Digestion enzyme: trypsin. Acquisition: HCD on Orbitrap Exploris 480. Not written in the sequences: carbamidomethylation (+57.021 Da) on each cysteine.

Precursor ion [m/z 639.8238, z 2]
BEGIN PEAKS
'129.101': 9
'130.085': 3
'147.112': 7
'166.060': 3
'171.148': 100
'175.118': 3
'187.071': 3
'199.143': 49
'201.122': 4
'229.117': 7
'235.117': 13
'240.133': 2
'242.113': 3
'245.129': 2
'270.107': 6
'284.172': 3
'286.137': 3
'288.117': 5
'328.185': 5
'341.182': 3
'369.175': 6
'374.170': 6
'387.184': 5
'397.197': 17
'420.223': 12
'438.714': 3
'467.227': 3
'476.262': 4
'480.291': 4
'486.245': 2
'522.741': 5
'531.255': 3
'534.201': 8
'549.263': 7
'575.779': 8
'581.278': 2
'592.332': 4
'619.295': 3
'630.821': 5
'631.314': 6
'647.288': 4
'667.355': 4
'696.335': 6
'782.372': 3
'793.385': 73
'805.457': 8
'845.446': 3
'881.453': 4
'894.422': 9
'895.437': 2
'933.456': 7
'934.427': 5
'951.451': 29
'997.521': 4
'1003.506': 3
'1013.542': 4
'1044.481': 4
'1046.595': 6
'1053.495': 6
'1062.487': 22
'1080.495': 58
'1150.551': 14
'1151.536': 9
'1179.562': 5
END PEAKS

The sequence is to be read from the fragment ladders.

The precursor at m/z 639.8238 with charge 2+ has a neutral mass of 1277.633 Da.

The y series goes from the C-terminus, and its starting value is water plus a proton (19.018):
y1 147.112: +128.094 = K
y3 420.223: +273.111 = a mass that would fit C(+57.02) + L/I, or S + W
y4 549.263: +129.040 = E
y5 696.335: +147.072 = F
y6 793.385: +97.050 = P
y7 894.422: +101.037 = T
y8 951.451: +57.029 = G
y9 1080.495: +129.044 = E
y10 1179.562: +99.067 = V
Difference between MH+ and the last y ion: 99.08 = V

b ladder from the N-terminus, baseline proton = 1.007:
b2 199.143: +198.136 = a mass that would fit V + V
b3 328.185: +129.042 = E

The steps fix VVEGTPFE[273.111]K, where a mass stands for residues that they leave open.

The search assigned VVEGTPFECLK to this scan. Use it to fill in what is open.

273.111: C(cam)L, 273.115 by calculation
Total: 1277.633 Da calculated, 1277.633 Da from the precursor.

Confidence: very strong
Fragment matches: [(171.148, "a2+"), (793.385, "y6+"), (1080.495, "y9+"), (199.143, "b2+"), (951.451, "y8+"), (1062.487, "y9-H2O+"), (397.197, "y6++"), (420.223, "y3+"), (129.101, "y1-H2O+"), (894.422, "y7+"), (534.201, "int. PFEC"), (549.263, "y4+"), (147.112, "y1+"), (229.117, "int. VE"), (374.170, "int. PFE"), (270.107, "int. EGT-H2O"), (696.335, "y5+"), (934.427, "y8-NH3+"), (630.821, "parent-H2O++"), (288.117, "int. EGT"), (387.184, "int. VEGT"), (328.185, "b3+"), (1179.562, "y10+"), (201.122, "int. VE-CO"), (531.255, "y4-H2O+"), (187.071, "int. EG"), (130.085, "y1-NH3+"), (438.714, "y7-H2O++"), (286.137, "int. VEG"), (467.227, "y8-H2O++"), (581.278, "y10-H2O++"), (245.129, "int. PF")]